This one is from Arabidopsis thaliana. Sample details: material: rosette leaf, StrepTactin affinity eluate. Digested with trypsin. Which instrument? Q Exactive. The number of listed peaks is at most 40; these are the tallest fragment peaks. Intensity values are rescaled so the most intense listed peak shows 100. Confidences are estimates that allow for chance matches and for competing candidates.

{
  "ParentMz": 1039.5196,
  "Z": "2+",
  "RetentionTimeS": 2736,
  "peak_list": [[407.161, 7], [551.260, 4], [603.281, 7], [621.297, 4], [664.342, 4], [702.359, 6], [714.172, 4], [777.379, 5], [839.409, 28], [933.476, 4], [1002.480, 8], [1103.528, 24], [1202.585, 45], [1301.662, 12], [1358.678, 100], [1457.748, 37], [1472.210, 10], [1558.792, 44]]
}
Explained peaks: {"839.41": "y7", "1002.48": "y8", "1103.53": "y9", "1202.59": "y10", "1301.66": "y11", "1358.68": "y12", "1457.75": "y13", "1558.79": "y14", "407.16": "b4", "621.30": "b6", "777.38": "b8", "603.28": "b6-18", "702.36": "b7-18"}
Putative peptide: DAGYLTVGVVTYPFSFEGR (0.99)
Calculated mass: 2077.0157 Da; Precursor error: +4.3 ppm; Protein's organism: Arabidopsis thaliana; Neutral mass: 2077.025 Da